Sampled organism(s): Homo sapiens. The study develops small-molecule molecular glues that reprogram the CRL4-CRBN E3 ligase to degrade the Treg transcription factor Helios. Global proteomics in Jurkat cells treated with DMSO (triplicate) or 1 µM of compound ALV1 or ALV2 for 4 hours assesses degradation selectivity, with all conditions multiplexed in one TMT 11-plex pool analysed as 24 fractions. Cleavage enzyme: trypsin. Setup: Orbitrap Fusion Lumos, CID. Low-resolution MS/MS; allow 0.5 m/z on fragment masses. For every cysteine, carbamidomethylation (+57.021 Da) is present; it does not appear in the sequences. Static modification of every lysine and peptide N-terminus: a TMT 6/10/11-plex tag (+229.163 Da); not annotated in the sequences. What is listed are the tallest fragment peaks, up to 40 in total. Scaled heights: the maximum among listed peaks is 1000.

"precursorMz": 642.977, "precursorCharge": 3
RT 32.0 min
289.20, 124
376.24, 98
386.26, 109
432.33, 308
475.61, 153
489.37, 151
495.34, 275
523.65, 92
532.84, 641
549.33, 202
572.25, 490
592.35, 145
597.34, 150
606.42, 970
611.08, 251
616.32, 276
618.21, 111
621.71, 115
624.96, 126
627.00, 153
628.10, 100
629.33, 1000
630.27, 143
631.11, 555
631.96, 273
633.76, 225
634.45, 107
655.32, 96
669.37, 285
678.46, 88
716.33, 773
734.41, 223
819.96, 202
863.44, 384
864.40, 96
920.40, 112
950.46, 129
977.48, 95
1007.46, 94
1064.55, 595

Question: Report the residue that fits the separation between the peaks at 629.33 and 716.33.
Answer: Peak-to-peak difference 87.00; matches serine (S), residue mass 87.03.

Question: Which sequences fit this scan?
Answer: GVYGQESGGFSGPGENR - 99%

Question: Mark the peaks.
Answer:
mz,ion
289.20,y2
386.26,b2
432.33,y8^2
489.37,y10^2
495.34,b8-18^2
532.84,y11^2 or b9^2
549.33,b3
572.25,y5
597.34,y12^2 or b10-18^2
606.42,b10^2 or b4
629.33,y6
630.27,y6 iso1
669.37,b12-18^2
678.46,b12^2
716.33,y7
734.41,b5
819.96,b15^2
863.44,y8 or b6
920.40,y9
950.46,b7
977.48,y10
1007.46,b8
1064.55,b9 or y11

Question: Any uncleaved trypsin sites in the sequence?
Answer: None present.